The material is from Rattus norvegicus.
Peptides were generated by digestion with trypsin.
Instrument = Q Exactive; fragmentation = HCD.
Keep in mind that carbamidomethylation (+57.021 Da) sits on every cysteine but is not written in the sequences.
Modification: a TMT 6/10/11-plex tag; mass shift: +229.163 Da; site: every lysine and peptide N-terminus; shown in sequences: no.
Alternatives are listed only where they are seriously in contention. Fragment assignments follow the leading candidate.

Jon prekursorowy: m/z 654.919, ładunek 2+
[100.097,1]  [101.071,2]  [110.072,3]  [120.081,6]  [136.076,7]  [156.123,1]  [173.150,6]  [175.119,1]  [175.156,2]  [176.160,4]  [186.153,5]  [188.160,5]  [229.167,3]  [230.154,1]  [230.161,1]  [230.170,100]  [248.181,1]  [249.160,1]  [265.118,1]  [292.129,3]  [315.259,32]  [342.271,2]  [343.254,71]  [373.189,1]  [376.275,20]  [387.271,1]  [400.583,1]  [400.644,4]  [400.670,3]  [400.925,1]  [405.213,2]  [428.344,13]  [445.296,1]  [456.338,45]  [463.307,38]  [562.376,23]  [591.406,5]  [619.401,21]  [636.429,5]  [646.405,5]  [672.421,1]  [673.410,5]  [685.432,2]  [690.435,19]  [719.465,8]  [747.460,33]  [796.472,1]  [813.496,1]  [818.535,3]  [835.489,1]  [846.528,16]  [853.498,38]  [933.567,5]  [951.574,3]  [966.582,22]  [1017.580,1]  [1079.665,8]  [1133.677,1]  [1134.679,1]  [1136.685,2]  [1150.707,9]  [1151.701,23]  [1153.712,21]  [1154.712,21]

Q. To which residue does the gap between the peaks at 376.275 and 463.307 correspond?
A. Taking the difference yields 87.032, in agreement with serine (S), residue mass 87.032.

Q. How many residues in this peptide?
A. Residue count: 7.

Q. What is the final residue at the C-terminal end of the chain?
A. Lysine (K)

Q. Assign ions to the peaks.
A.
376.28	y1
463.31	y2
562.38	y3
690.44	y4
853.50	y5
966.58	y6
343.25	b1
456.34	b2
619.40	b3
747.46	b4
846.53	b5
933.57	b6
445.30	y2-H2O
672.42	y4-H2O
673.41	y4-NH3
835.49	y5-H2O
315.26	a1
428.34	a2
591.41	a3
719.47	a4
818.54	a5
646.41	prec-NH3 2+
292.13	int(YQ)
405.21	int(IYQ)
101.07	Q immonium
136.08	Y immonium
230.17	cleaved tag

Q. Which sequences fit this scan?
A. LIYQVSK
Match confidence: firm, 99%
Runners-up: nothing close

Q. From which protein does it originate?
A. Ig-like domain-containing protein (ENSRNOG00000068499, A0A8I6AAM9), residues 72 to 78; the same sequence is also encoded elsewhere (other genes: 2).